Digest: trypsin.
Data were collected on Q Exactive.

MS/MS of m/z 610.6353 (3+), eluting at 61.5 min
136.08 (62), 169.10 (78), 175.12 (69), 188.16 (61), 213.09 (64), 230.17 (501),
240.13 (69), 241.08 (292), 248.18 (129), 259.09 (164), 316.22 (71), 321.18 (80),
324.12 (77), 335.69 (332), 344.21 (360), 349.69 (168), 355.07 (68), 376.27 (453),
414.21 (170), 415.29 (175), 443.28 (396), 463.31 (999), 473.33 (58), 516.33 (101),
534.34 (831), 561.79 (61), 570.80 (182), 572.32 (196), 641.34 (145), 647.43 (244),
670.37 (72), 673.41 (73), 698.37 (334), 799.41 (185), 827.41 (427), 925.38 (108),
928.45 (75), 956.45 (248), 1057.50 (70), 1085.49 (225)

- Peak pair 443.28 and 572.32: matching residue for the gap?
  Taking the difference yields 129.04, in agreement with glutamate (E), residue mass 129.04.

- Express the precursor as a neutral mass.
  First m/z − 1.00728, then × 3: 1828.884 Da.

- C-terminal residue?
  Lysine, i.e. K.

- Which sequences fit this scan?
  [+229.1629]-NVES[+79.9663]GEEELASK[+229.1629], probability 99%

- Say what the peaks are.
  whole tag (230.17) | EE-H2O internal (241.08) | EE internal (259.09) | a1 (316.22) | b1 (344.21) | y1 (376.27) | a2 (415.29) | b2 (443.28) | y2 (463.31) | y3-H2O (516.33) | y3 (534.34) | b3 (572.32) | b4-H3PO4 (641.34) | y4 (647.43) | b5-H3PO4 (698.37) | b6-H3PO4 (827.41) | b6 (925.38) | b7-H3PO4 (956.45) | b8-H3PO4 (1085.49)

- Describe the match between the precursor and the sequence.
  Calc. m/z 610.6360, error -1.1 ppm.

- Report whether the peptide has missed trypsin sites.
  Count: 0.